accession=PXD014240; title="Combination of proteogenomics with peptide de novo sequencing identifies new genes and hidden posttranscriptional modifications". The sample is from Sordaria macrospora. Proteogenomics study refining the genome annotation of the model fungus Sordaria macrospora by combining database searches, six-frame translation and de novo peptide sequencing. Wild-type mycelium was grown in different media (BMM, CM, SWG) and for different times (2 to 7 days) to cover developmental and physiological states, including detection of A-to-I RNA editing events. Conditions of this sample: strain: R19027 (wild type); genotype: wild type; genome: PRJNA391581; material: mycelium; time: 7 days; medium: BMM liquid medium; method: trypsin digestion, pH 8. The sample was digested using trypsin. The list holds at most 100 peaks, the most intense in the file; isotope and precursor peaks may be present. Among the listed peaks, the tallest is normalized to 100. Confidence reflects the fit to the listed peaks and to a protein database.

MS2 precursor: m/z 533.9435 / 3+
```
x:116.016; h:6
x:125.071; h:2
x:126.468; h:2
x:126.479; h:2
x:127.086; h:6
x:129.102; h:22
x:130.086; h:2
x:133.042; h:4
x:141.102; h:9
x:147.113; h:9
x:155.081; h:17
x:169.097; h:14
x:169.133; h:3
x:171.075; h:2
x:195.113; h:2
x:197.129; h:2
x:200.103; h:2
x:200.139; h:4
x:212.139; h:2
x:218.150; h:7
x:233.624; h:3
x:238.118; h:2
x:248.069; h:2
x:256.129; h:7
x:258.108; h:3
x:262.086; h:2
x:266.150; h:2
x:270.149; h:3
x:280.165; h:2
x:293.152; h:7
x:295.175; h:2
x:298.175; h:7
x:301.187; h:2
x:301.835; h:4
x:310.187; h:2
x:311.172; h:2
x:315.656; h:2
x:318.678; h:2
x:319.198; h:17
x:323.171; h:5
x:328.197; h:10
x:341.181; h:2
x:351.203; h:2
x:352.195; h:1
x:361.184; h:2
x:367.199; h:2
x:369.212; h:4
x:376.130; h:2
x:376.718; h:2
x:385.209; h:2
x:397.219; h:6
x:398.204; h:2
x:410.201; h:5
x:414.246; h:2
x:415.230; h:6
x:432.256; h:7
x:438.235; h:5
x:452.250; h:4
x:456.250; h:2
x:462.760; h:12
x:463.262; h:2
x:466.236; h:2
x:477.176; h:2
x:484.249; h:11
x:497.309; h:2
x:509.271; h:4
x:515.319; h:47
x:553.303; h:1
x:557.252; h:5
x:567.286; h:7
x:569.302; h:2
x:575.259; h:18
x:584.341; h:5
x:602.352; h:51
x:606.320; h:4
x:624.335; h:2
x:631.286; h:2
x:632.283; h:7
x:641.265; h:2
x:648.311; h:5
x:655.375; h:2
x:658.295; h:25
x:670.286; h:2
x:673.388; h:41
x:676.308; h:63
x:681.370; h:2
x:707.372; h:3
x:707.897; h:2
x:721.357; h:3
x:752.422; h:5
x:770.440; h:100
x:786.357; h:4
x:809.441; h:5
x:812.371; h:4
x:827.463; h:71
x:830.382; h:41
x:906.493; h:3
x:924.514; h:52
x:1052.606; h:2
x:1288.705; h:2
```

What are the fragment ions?
y1+ +K 147.113
y2+ +A 218.150
y3+ +T 319.198
y5+ +PV 515.319
y6+ +S 602.352
y7+ +A 673.388
y8+ +P 770.440
y9+ +G 827.463
y10+ +P 924.514
y10++ 462.760
b2+ +KA 200.139
b3+ +Q 328.197
b4+ +S 415.230
b5+ +C(+57.02) 575.259
b6+ +T 676.308
b8+ +PG 830.382
y1-H2O+ 129.102
y1-NH3+ 130.086
y3-H2O+ 301.187
y5-H2O+ 497.309
y6-H2O+ 584.341
y7-H2O+ 655.375
y8-H2O++ 376.718
b3-H2O+ 310.187
b3-NH3+ 311.172
b4-H2O+ 397.219
b4-NH3+ 398.204
b5-H2O+ 557.252
b6-H2O+ 658.295
b8-H2O+ 812.371
a6+ 648.311
int(PG-CO) 127.086
int(PA-CO) 141.102
int(PG) 155.081
int(PA) 169.097
int(PV-CO) 169.133
int(PV) 197.129
int(AQ) 200.103
int(TPG-H2O) 238.118
int(SC(+57.02)) 248.069
int(TPG) 256.129
int(C(+57.02)T) 262.086
int(PVT-H2O) 280.165
int(PVT) 298.175
int(PGPA) 323.171
int(PVTA) 369.212
int(QSC(+57.02)) 376.130
int(SPVT) 385.209
int(PGPAS) 410.201
int(PASPV) 452.250
int(QSC(+57.02)T) 477.176
imm C(cam) 133.042
y10++ iso1 463.262

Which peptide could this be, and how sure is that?
KAQSC(+57.02)TPGPASPVTAK
Posterior probability: 99%

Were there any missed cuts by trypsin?
Missed cleavages: 1; C-terminal to K1.

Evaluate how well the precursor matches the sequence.
The deviation from the calculated m/z of 533.9435 is 0.0 ppm.

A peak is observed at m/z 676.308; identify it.
Peak at m/z 676.308, assigned b6+: the first 6 residues (KAQSCT), charge 1+.